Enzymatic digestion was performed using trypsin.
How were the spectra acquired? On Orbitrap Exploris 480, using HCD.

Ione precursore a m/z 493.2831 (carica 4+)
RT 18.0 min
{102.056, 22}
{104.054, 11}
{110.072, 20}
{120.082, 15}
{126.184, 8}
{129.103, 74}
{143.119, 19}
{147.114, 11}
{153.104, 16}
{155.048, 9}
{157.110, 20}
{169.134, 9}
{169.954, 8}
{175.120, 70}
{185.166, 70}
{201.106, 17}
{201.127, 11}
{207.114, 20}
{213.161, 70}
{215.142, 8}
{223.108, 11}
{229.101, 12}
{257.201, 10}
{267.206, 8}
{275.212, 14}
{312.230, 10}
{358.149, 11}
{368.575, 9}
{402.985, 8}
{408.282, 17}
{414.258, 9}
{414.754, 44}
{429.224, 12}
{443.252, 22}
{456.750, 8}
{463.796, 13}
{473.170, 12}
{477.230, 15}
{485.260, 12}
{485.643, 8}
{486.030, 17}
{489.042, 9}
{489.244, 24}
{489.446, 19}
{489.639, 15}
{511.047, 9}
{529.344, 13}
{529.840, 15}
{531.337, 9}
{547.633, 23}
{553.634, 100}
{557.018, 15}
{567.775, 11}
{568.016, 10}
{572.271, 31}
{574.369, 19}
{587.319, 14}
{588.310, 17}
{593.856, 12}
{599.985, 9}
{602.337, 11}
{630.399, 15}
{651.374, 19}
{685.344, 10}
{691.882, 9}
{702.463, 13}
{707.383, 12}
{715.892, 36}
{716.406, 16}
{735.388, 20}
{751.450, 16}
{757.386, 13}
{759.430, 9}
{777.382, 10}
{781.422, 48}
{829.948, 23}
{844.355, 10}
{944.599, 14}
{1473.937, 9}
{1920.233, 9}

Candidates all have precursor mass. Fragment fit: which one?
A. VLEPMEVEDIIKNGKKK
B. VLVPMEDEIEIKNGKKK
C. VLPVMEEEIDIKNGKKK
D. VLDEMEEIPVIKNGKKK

Option: B; peptide: VLVPMEDEIEIKNGKKK.

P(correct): 99%
Peaks accounted for:
y1 +K	147.114
y2 +K	275.212
y5 +NGK	574.369
y6 +K	702.463
y7 2+ +I	408.282
y8 +E	944.599
y9 2+ +I	529.344
y10 2+ +E	593.856
y11 2+ +D	651.374
y12 2+ +E	715.892
y13 2+ +M	781.422
y14 2+ +P	829.948
y14 3+	553.634
b2 +VL	213.161
b3 +V	312.230
y1-H2O	129.103
y2-H2O	257.201
y8-H2O 2+	463.796
y12-NH3 2+	707.383
a2	185.166
internal PMED	473.170
internal EIEI	485.260
imm(E)	102.056
imm(M)	104.054